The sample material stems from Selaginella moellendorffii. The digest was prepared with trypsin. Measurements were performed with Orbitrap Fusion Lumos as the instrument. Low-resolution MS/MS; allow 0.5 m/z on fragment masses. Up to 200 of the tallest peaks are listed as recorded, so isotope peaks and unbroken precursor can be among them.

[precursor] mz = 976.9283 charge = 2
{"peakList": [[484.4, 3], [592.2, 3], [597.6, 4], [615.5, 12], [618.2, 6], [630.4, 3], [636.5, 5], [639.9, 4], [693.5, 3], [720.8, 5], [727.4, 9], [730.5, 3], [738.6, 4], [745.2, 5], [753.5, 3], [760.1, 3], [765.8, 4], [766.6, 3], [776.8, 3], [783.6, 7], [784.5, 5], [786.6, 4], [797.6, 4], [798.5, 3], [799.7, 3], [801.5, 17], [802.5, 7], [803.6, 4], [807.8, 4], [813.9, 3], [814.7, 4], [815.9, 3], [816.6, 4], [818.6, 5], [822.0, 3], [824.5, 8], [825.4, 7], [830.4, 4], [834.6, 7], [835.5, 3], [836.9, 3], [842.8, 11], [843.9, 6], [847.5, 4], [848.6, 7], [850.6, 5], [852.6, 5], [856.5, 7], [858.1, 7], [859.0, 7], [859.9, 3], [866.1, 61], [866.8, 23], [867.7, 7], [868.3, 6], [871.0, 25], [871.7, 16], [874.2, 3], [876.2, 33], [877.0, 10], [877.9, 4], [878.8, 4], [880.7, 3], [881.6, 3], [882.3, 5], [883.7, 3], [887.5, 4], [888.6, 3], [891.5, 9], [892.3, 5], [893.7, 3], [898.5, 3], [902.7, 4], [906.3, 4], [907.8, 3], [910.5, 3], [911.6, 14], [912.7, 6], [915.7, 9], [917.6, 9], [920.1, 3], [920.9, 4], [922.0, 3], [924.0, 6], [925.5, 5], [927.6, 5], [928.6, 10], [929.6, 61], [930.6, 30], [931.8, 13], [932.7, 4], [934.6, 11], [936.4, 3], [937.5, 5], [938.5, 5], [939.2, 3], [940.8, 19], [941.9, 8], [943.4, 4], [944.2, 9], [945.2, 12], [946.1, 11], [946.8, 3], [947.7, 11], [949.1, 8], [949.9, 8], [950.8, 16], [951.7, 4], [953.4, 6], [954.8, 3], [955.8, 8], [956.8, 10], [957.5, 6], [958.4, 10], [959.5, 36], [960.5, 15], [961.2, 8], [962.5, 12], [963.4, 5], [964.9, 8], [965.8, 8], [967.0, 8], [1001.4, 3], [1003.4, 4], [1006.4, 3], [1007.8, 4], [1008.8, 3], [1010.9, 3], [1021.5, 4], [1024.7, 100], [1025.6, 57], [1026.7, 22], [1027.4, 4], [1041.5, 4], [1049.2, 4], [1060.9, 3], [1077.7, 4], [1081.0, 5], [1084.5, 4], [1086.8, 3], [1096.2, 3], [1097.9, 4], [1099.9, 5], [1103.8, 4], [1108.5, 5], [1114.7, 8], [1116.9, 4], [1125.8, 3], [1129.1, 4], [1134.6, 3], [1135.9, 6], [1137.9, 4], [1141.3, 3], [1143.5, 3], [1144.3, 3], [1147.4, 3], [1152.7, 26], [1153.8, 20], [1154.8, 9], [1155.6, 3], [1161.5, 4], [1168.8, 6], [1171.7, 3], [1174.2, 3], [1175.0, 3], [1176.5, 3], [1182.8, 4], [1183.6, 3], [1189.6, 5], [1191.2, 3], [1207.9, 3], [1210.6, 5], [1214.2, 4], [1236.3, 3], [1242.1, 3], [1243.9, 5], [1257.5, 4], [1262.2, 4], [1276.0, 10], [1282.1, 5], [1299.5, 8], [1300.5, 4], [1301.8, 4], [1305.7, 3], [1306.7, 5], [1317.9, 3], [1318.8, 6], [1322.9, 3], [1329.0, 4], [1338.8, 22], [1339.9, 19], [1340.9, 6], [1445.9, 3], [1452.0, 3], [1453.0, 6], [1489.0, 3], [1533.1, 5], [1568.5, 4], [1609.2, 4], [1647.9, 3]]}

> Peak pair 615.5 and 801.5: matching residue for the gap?
For a gap of 186.0, the match is tryptophan (W), with residue mass 186.1.

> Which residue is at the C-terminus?
Arginine [R].

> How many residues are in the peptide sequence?
Residues: 17.

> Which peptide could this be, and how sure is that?
DSPSDIWQPAGYNTDMR
Confidence: confident
Competing matches: none in contention

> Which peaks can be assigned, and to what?
484.4 b5-H2O | 615.5 b6 | 636.5 y5 | 783.6 b7-H2O | 801.5 b7 | 802.5 b7 isotope | 856.5 y7 | 876.2 y15²⁺ | 911.6 b8-H2O | 912.7 b8-H2O isotope | 927.6 y8 | 929.6 b8 | 930.6 b8 isotope | 1024.7 y9 | 1025.6 y9 isotope | 1026.7 b9 | 1152.7 y10 | 1153.8 y10 isotope | 1338.8 y11 | 1339.9 y11 isotope | 1647.9 b15

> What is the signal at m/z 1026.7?
m/z 1026.7 is due to b9, that is, the first 9 residues (DSPSDIWQP), charge 1+.